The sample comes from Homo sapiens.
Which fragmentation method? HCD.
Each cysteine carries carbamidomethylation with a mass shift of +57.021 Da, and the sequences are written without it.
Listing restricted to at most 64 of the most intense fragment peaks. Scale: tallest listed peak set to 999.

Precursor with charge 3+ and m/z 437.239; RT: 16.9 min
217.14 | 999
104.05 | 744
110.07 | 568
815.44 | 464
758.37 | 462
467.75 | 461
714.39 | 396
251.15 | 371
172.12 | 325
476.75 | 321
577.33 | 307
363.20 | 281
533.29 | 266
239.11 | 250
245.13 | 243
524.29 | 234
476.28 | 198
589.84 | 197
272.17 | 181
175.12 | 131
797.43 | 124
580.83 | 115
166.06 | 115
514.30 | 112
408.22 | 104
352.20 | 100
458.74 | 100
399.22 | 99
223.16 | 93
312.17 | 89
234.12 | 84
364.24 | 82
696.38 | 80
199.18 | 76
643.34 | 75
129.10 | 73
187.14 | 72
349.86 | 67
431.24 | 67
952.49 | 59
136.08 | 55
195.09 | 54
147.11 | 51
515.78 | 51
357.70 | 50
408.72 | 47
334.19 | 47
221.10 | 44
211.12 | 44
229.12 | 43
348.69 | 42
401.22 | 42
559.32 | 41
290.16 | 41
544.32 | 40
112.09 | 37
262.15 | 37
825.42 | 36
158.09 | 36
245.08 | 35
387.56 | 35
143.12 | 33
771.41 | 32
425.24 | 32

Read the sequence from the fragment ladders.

Neutral precursor mass: 1308.695 Da, from m/z 437.239 at charge 3+.

Start at 19.018 (water plus a proton) and follow the y series from the C-terminus:
y1 175.12: +156.10 = R
y2 262.15: +87.03 = S
y3 363.20: +101.05 = T
y4 476.28: +113.08 = L/I
y5 577.33: +101.05 = T
y6 714.39: +137.06 = H
y7 815.44: +101.05 = T
y8 952.49: +137.05 = H
MH+ minus the last y ion: 357.21 = a gap, left open

These steps get as far as {357.21}HTHTLTSR, leaving the gaps open. Any L could be I.

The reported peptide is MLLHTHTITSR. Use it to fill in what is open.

MLL weighs 357.209, for the gap of 357.21.
Total: 1308.697 Da calculated, 1308.695 Da from the precursor.

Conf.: confident
Peak labels: 217.14 [a2] | 104.05 [immonium M] | 110.07 [immonium H] | 815.44 [y7] | 467.75 [y8-H2O++] | 714.39 [y6] | 251.15 [internal-LH] | 476.75 [y8++] | 577.33 [y5] | 363.20 [y3] | 533.29 [y9++] | 239.11 [internal-HT] | 245.13 [b2] | 524.29 [y9-H2O++] | 476.28 [y4] | 589.84 [y10++] | 175.12 [y1] | 797.43 [y7-H2O] | 580.83 [y10-H2O++] | 408.22 [y7++] | 352.20 [internal-LHT] | 399.22 [y7-H2O++] | 223.16 [internal-LH-CO] | 696.38 [y6-H2O] | 431.24 [precursor-H2O+++] | 952.49 [y8] | 515.78 [b9-H2O++] | 357.70 [y6++] | 334.19 [internal-LHT-H2O] | 221.10 [internal-HT-H2O] | 211.12 [internal-HT-CO] | 348.69 [y6-H2O++] | 559.32 [y5-H2O] | 112.09 [immonium R-NH3] | 262.15 [y2] | 158.09 [y1-NH3]